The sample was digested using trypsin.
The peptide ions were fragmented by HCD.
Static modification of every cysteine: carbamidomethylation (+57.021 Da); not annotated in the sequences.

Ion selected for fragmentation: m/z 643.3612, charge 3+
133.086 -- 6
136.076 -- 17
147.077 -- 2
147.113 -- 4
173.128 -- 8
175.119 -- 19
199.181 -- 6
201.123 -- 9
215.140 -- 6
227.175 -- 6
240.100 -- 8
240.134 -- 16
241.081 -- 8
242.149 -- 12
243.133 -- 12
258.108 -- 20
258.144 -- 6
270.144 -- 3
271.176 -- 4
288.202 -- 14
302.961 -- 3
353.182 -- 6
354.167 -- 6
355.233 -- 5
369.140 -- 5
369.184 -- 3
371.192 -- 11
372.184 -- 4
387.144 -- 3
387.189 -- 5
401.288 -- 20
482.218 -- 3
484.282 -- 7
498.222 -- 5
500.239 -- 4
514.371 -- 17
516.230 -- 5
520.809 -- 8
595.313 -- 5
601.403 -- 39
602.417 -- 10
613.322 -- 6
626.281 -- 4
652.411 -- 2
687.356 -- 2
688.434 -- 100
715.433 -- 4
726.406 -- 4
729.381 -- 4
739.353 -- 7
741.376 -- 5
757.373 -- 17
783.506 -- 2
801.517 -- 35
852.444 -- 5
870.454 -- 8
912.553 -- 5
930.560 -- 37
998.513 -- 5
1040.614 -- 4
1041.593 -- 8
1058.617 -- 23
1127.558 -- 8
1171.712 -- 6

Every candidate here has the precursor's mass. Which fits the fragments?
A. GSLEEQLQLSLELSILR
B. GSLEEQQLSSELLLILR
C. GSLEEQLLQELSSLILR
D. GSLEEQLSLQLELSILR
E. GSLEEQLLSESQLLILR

Answer: C

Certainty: high
Peak labels:
173.13  SL-28 internal
175.12  y1
199.18  LL-28 internal
201.12  SL internal
215.14  LE-28 internal
227.18  LL internal
240.10  EQ-18 internal
240.13  b3-18
242.15  QL internal
243.13  LE internal
258.11  EQ internal
258.14  b3
271.18  y2-17
288.20  y2
353.18  EQL-18 internal
355.23  QLL internal
371.19  EQL internal
387.19  b4
401.29  y3
498.22  b5-18
514.37  y4
516.23  b5
520.81  y9-18^2
601.40  y5
626.28  b6-18
688.43  y6
729.38  a7
757.37  b7
783.51  y7-18
801.52  y7
852.44  b8-18
870.45  b8
912.55  y8-18
930.56  y8
998.51  b9
1040.61  y9-18
1041.59  y9-17
1058.62  y9
1127.56  b10
1171.71  y10